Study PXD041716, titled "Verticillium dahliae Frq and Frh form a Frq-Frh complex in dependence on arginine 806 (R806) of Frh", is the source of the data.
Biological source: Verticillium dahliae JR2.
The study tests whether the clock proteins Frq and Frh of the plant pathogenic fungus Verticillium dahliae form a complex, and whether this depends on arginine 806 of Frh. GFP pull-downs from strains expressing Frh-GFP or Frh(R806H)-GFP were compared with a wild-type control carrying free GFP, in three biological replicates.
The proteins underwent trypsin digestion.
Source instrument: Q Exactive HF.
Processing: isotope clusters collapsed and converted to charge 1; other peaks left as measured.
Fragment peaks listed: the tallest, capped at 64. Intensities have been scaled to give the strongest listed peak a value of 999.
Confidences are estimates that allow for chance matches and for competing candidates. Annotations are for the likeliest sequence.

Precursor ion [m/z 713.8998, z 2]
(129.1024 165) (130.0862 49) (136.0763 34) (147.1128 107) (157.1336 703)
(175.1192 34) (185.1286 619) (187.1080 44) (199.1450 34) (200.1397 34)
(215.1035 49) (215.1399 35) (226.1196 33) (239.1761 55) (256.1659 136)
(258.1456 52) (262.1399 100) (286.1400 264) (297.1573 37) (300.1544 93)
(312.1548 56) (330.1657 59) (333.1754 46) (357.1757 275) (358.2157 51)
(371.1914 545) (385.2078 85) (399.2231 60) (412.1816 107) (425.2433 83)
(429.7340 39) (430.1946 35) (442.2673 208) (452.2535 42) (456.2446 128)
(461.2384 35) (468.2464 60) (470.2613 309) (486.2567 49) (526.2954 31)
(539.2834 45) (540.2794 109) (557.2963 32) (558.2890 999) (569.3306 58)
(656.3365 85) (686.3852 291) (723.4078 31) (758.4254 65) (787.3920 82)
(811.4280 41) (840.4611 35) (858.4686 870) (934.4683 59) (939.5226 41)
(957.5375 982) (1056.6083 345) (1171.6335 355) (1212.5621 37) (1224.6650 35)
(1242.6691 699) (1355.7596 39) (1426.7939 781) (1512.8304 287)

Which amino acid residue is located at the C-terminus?
K (lysine).

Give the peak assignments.
129.1024 = y1-H2O, 130.0862 = y1-NH3, 147.1128 = y1, 157.1336 = a2, 185.1286 = b2, 187.1080 = int DV-CO, 199.1450 = int VV, 200.1397 = int AK, 215.1035 = int DV, 226.1196 = int PGA, 256.1659 = b3, 262.1399 = y2, 286.1400 = int ADV, 297.1573 = int PGAA, 300.1544 = int IAD, 333.1754 = y3, 371.1914 = b4, 385.2078 = int ADVV, 399.2231 = int IADV, 412.1816 = int PGAAD, 429.7340 = y9++, 442.2673 = a5, 452.2535 = b5-H2O, 461.2384 = y5, 470.2613 = b5, 540.2794 = y6-H2O, 558.2890 = y6, 569.3306 = b6, 686.3852 = y7, 723.4078 = b8-H2O, 840.4611 = y9-H2O, 858.4686 = y9, 939.5226 = y10-H2O, 957.5375 = y10, 1056.6083 = y11, 1171.6335 = y12, 1224.6650 = y13-H2O, 1242.6691 = y13, 1355.7596 = y14, 1426.7939 = precursor

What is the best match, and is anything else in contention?
AIADVVTAKPGAADK
P(correct): 99%

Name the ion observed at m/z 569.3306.
You are looking at b6 at m/z 569.3306, which corresponds to the first 6 residues (AIADVV), charge 1+.

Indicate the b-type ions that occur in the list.
b2, b3, b4, b5 and b6.

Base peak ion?
The m/z 558.2890 peak is y6, meaning the last 6 residues (PGAADK), charge 1+.